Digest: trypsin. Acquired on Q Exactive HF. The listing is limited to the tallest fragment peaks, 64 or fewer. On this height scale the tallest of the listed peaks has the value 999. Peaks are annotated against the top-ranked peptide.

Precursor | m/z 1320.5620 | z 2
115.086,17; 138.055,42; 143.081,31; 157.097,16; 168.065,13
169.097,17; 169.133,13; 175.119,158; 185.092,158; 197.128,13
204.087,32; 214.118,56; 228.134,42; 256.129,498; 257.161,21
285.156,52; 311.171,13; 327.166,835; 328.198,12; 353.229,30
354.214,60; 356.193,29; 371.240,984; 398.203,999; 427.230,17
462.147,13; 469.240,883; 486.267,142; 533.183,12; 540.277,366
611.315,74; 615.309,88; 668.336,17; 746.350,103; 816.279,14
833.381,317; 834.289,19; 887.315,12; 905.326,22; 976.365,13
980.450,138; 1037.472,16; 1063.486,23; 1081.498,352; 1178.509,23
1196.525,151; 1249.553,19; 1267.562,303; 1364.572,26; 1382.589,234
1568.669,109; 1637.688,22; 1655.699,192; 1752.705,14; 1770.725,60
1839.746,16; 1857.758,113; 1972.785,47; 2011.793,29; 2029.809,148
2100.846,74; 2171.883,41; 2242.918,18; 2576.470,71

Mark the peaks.
* 175.119 = y1
* 371.240 = y3
* 486.267 = y4
* 615.309 = y5
* 746.350 = y6
* 833.381 = y7
* 980.450 = y8
* 1081.498 = y9
* 1196.525 = y10
* 1267.562 = y11
* 1382.589 = y12
* 1568.669 = y13
* 1655.699 = y14
* 1770.725 = y15
* 1857.758 = y16
* 1972.785 = y17
* 2029.809 = y18
* 2100.846 = y19
* 2171.883 = y20
* 2242.918 = y21
* 185.092 = b2
* 256.129 = b3
* 327.166 = b4
* 398.203 = b5
* 469.240 = b6
* 540.277 = b7
* 611.315 = b8
* 668.336 = b9
* 257.161 = y2-NH3
* 353.229 = y3-H2O
* 354.214 = y3-NH3
* 1063.486 = y9-H2O
* 1178.509 = y10-H2O
* 1249.553 = y11-H2O
* 1364.572 = y12-H2O
* 1637.688 = y14-H2O
* 1752.705 = y15-H2O
* 1839.746 = y16-H2O
* 2011.793 = y18-H2O
* 157.097 = a2
* 228.134 = a3
* 115.086 = AA-CO internal
* 143.081 = AA internal
* 169.133 = PV-CO internal
* 197.128 = PV internal
* 214.118 = AAA internal
* 285.156 = AAAA internal

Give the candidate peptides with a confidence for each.
[+42.0106]-AAAAAAAAGDSDSWDADTFSMEDPVR, 99%

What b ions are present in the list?
b2, b3, b4, b5, b6, b7, b8 and b9.

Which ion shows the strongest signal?
The ion b5 gives the peak at m/z 398.203; it corresponds to the first 5 residues (AAAAA), charge 1+.

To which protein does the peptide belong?
Eukaryotic translation initiation factor 3 subunit J (Eif3j, A0JPM9), residues 2 to 27.